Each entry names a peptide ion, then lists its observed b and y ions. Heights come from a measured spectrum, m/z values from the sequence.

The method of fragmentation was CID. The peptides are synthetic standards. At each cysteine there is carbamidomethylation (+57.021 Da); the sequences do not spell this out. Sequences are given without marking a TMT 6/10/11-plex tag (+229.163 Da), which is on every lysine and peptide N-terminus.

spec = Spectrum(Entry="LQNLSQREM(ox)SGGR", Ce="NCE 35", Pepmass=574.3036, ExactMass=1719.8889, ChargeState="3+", data=[(585.356, 999, "b3"), (599.841, 666, "b8^2+"), (535.319, 333, "b7^2+"), (698.440, 333, "b4")])

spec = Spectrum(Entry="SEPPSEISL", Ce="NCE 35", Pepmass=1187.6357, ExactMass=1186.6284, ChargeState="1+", data=[(742.398, 999, "y7"), (856.425, 559, "b6"), (969.509, 509, "b7"), (1056.541, 290, "b8"), (446.245, 260, "b2"), (727.382, 70, "b5"), (543.298, 50, "b3"), (645.345, 20, "y6"), (871.441, 20, "y8")])

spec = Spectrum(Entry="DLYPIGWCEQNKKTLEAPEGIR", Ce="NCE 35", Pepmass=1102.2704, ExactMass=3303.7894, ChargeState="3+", data=[(1342.789, 999, "y10"), (1480.807, 360, "y21^2+"), (1237.665, 250, "y17^2+"), (621.345, 230, "b3"), (642.357, 220, "y6"), (1424.265, 210, "y20^2+"), (345.197, 170, "b1"), (1332.227, 170, "b16^2+"), (458.281, 130, "b2"), (971.578, 130, "y13^2+"), (1367.746, 120, "b17^2+"), (985.531, 100, "y9"), (1565.846, 90, "b21^2+"), (571.320, 80, "y5"), (888.503, 80, "b6"), (1160.640, 80, "b13^2+"), (831.481, 70, "b5"), (1209.154, 70, "y16^2+"), (1267.706, 70, "b15^2+"), (771.400, 50, "y7"), (850.527, 50, "y11^2+"), (884.484, 50, "y8"), (1294.207, 50, "y18^2+"), (718.397, 40, "b4"), (907.549, 40, "y12^2+"), (1074.582, 40, "b7"), (1211.164, 40, "b14^2+"), (1363.655, 40, "b9"), (1416.272, 40, "b18^2+"), (982.011, 30, "b12^2+"), (1036.099, 30, "y14^2+"), (1116.115, 30, "y15^2+"), (1509.304, 30, "b20^2+"), (1234.613, 20, "b8"), (1491.714, 20, "b10"), (1700.047, 20, "y11"), (1605.757, 10, "b11")])

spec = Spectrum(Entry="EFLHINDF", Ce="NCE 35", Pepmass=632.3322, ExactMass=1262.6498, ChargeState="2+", data=[(549.793, 999, "b7^2+"), (492.279, 559, "b6^2+"), (378.716, 519, "b4^2+"), (756.424, 440, "b4"), (869.508, 330, "b5"), (619.365, 300, "b3"), (435.258, 200, "b5^2+"), (506.281, 70, "b2"), (508.240, 60, "y4"), (395.156, 50, "y3"), (645.299, 50, "y5"), (281.113, 20, "y2"), (359.213, 20, "b1"), (758.383, 20, "y6"), (905.452, 20, "y7")])

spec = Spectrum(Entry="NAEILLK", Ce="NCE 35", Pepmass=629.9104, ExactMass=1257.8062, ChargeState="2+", data=[(544.293, 999, "b3"), (602.444, 749, "y3"), (715.528, 699, "y4"), (376.276, 649, "y1"), (489.360, 649, "y2"), (770.461, 609, "b5"), (657.377, 549, "b4"), (883.545, 410, "b6"), (915.608, 380, "y6"), (344.213, 370, "b1"), (844.570, 320, "y5"), (415.250, 300, "b2")])

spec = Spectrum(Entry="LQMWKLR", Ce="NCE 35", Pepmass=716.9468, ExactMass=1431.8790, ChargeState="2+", data=[(629.891, 999, "b6^2+"), (1090.639, 919, "y6"), (343.254, 649, "b1"), (471.313, 509, "b2"), (602.353, 470, "b3"), (962.581, 470, "y5"), (1258.775, 460, "b6"), (1145.691, 360, "b5"), (831.540, 350, "y4"), (573.349, 250, "b5^2+"), (645.461, 240, "y3"), (788.433, 130, "b4"), (288.203, 90, "y2"), (545.823, 80, "y6^2+"), (481.794, 30, "y5^2+")])

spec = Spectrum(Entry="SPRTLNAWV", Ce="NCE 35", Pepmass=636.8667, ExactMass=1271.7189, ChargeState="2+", data=[(578.327, 999, "b8^2+"), (485.288, 460, "b7^2+"), (956.531, 280, "y8"), (969.568, 230, "b7"), (449.769, 150, "b6^2+"), (317.202, 100, "b1"), (703.377, 100, "y6"), (898.531, 70, "b6"), (304.166, 60, "y2"), (570.356, 60, "b3"), (392.748, 40, "b5^2+"), (336.206, 30, "b4^2+"), (375.203, 30, "y3"), (784.488, 30, "b5"), (1155.647, 30, "b8"), (671.404, 20, "b4"), (414.255, 10, "b2"), (489.246, 10, "y4")])

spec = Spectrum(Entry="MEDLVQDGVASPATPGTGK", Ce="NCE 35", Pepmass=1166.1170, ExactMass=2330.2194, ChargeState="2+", data=[(688.419, 999, "y5"), (1060.518, 889, "b7"), (957.557, 809, "y8"), (1271.716, 789, "y12"), (605.280, 460, "b3"), (1216.608, 380, "b9"), (1044.589, 370, "y9"), (1374.677, 370, "b11"), (1115.626, 350, "y10"), (817.433, 310, "b5"), (1287.645, 300, "b10"), (718.364, 220, "b4"), (789.467, 210, "y6"), (945.491, 180, "b6"), (1643.815, 140, "b14"), (1117.540, 130, "b8"), (1386.743, 100, "y13"), (1514.801, 90, "y14"), (1726.954, 90, "y16"), (1542.767, 70, "b13"), (433.297, 60, "y2"), (490.253, 60, "b2"), (591.366, 60, "y4"), (860.504, 60, "y7"), (534.345, 50, "y3"), (1214.694, 50, "y11"), (376.276, 40, "y1"), (1613.870, 30, "y15"), (1841.981, 20, "y17"), (361.211, 10, "b1"), (807.438, 10, "y15^2+")])

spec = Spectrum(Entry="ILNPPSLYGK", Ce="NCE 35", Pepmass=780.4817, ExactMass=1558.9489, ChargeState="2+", data=[(990.582, 999, "y7"), (570.381, 679, "b3"), (456.338, 230, "b2"), (1104.625, 230, "y8"), (343.254, 200, "b1"), (1217.709, 200, "y9"), (893.529, 180, "y6"), (495.795, 120, "y7^2+"), (596.361, 100, "y3"), (433.297, 70, "y2"), (667.434, 60, "b4"), (796.477, 60, "y5"), (709.445, 30, "y4"), (964.603, 30, "b7"), (1127.666, 30, "b8"), (376.276, 20, "y1"), (851.519, 20, "b6"), (1184.688, 20, "b9"), (609.358, 10, "y9^2+")])

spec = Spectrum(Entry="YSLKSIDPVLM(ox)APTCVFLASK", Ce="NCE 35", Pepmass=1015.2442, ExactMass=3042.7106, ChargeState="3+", data=[(633.379, 999, "b7^2+"), (897.018, 410, "b12^2+"), (1251.697, 400, "y9"), (861.499, 290, "b11^2+"), (1265.751, 200, "b7"), (794.497, 180, "y5"), (787.982, 160, "b10^2+"), (1778.975, 140, "y14"), (731.440, 120, "b9^2+"), (1322.734, 110, "y10"), (534.345, 100, "y3"), (647.429, 90, "y4"), (1125.618, 90, "b16^2+"), (1199.152, 90, "b17^2+"), (463.308, 80, "y2"), (1255.694, 80, "b18^2+"), (1291.212, 80, "b19^2+"), (889.991, 60, "y14^2+"), (893.566, 60, "y6"), (575.865, 50, "b6^2+"), (1461.872, 50, "b9"), (1469.769, 50, "y11"), (376.276, 40, "y1"), (626.352, 40, "y9^2+"), (950.608, 40, "b4"), (1053.596, 40, "y7"), (1150.724, 40, "b6"), (1334.728, 40, "b20^2+"), (1574.956, 40, "b10"), (1793.028, 40, "b12"), (519.323, 30, "b5^2+"), (681.905, 30, "b8^2+"), (996.068, 30, "b14^2+"), (1154.644, 30, "y8"), (393.234, 20, "b1"), (475.807, 20, "b4^2+"), (480.266, 20, "b2"), (593.350, 20, "b3"), (661.871, 20, "y10^2+"), (947.504, 20, "y15^2+"), (1037.640, 20, "b5"), (1076.083, 20, "b15^2+"), (1326.250, 20, "y20^2+"), (1582.853, 20, "y12"), (1721.991, 20, "b11"), (791.930, 10, "y12^2+")])

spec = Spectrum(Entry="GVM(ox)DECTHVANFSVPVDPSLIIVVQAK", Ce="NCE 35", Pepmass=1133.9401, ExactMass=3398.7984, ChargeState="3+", data=[(1607.993, 999, "y13"), (1052.487, 669, "b17^2+"), (1112.760, 529, "y8"), (803.863, 450, "b12^2+"), (1296.845, 450, "y10"), (896.913, 250, "b14^2+"), (637.789, 180, "b9^2+"), (730.329, 160, "b11^2+"), (1101.014, 150, "b18^2+"), (673.308, 140, "b10^2+"), (674.440, 140, "y4"), (588.255, 120, "b8^2+"), (847.379, 120, "b13^2+"), (886.592, 120, "y6"), (1512.772, 120, "b26^2+"), (1792.820, 110, "b14"), (999.676, 100, "y7"), (1314.156, 100, "b22^2+"), (1606.719, 100, "b12"), (1794.094, 100, "y15"), (1257.614, 90, "b21^2+"), (447.313, 80, "y2"), (575.371, 80, "y3"), (804.500, 80, "y13^2+"), (1363.690, 80, "b23^2+"), (1411.872, 80, "y11"), (376.276, 70, "y1"), (1413.224, 70, "b24^2+"), (773.508, 60, "y5"), (897.551, 60, "y15^2+"), (1274.571, 60, "b9"), (1038.443, 50, "b7"), (1175.502, 50, "b8"), (648.322, 40, "b4"), (1477.254, 40, "b25^2+"), (854.035, 30, "y14^2+"), (994.974, 30, "b16^2+"), (1028.106, 30, "y17^2+"), (1201.072, 30, "b20^2+"), (1510.941, 30, "y12"), (1707.062, 30, "y14"), (648.926, 20, "y10^2+"), (1199.792, 20, "y9"), (1459.651, 20, "b11"), (1557.314, 20, "y26^2+"), (556.884, 10, "y8^2+"), (1063.625, 10, "y18^2+"), (1232.212, 10, "y21^2+"), (1376.749, 10, "y23^2+")])

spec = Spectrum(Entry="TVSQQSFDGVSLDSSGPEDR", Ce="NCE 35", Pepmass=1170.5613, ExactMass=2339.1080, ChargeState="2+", data=[(1122.563, 999, "b8"), (1218.560, 959, "y12"), (747.327, 709, "y7"), (1593.796, 549, "b13"), (1062.470, 210, "y10"), (1278.653, 170, "b10"), (1567.687, 150, "y15"), (1007.536, 100, "b7"), (773.435, 90, "b5"), (862.354, 90, "y8"), (430.286, 80, "b2"), (860.468, 80, "b6"), (1161.538, 80, "y11"), (645.377, 60, "b4"), (1333.587, 60, "y13"), (1478.769, 60, "b12"), (1480.655, 60, "y14"), (1910.836, 60, "y18"), (573.263, 50, "y5"), (1680.828, 50, "b14"), (517.318, 40, "b3"), (660.295, 40, "y6"), (975.438, 40, "y9"), (516.241, 30, "y4"), (1179.584, 30, "b9"), (1365.685, 30, "b11"), (1695.746, 30, "y16"), (1767.860, 30, "b15"), (1824.881, 30, "b16"), (784.347, 20, "y15^2+"), (848.376, 20, "y16^2+"), (1823.804, 20, "y17"), (331.218, 10, "b1"), (531.739, 10, "y10^2+"), (740.831, 10, "y14^2+")])

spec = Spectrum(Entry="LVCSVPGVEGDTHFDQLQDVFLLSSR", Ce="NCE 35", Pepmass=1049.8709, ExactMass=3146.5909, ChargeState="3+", data=[(788.454, 999, "b5"), (903.463, 689, "y15^2+"), (921.948, 589, "b15^2+"), (985.978, 579, "b16^2+"), (1343.673, 579, "b22^2+"), (1164.062, 569, "b19^2+"), (1180.579, 519, "y21^2+"), (1342.687, 519, "b11"), (821.488, 509, "y7"), (1567.812, 470, "y13"), (1420.743, 440, "y12"), (1287.131, 380, "b21^2+"), (1400.215, 380, "b23^2+"), (722.420, 370, "y6"), (1213.597, 370, "b20^2+"), (864.435, 340, "b14^2+"), (1177.658, 320, "y10"), (790.901, 290, "b13^2+"), (1443.735, 290, "b12"), (1305.716, 280, "y11"), (852.939, 270, "y14^2+"), (989.487, 240, "y17^2+"), (1064.573, 240, "y9"), (689.385, 220, "b4"), (1403.179, 220, "y25^2+"), (936.515, 210, "y8"), (1170.639, 210, "b9"), (575.351, 180, "y5"), (1106.549, 160, "b18^2+"), (442.323, 140, "b2"), (349.183, 120, "y3"), (784.409, 110, "y13^2+"), (602.353, 100, "b3"), (942.528, 100, "b7"), (343.254, 90, "b1"), (462.267, 80, "y4"), (1353.645, 70, "y24^2+"), (1041.596, 60, "b8"), (1273.630, 60, "y23^2+"), (1704.870, 50, "y14"), (960.976, 40, "y16^2+"), (1230.114, 40, "y22^2+"), (1487.247, 40, "b25^2+"), (1227.661, 30, "b10"), (1805.918, 30, "y15"), (1977.966, 30, "y17"), (1103.542, 20, "y19^2+"), (532.790, 10, "y9^2+"), (885.507, 10, "b6"), (1054.008, 10, "y18^2+"), (1132.053, 10, "y20^2+"), (1580.794, 10, "b13"), (1727.862, 10, "b14"), (1842.889, 10, "b15")])

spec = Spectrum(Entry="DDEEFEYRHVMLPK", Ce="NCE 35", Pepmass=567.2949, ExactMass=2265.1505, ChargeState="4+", data=[(598.617, 999, "b12^3+"), (473.328, 799, "y2"), (517.242, 699, "b10^3+"), (725.825, 470, "b9^2+"), (840.880, 430, "b11^2+"), (897.422, 380, "b12^2+"), (775.360, 330, "b10^2+"), (589.267, 220, "b3"), (237.168, 140, "y2^2+"), (376.276, 120, "y1"), (555.344, 110, "y7^2+"), (586.413, 90, "y3"), (718.309, 70, "b4"), (484.219, 60, "b9^3+"), (717.453, 60, "y4"), (636.876, 50, "y8^2+"), (602.985, 40, "y12^3+"), (701.397, 40, "y9^2+"), (293.710, 30, "y3^2+"), (345.197, 30, "b1"), (460.224, 30, "b2"), (630.968, 20, "b13^3+"), (641.328, 20, "y13^3+"), (657.296, 20, "b8^2+"), (424.920, 10, "y8^3+"), (477.294, 10, "y6^2+"), (994.420, 10, "b6")])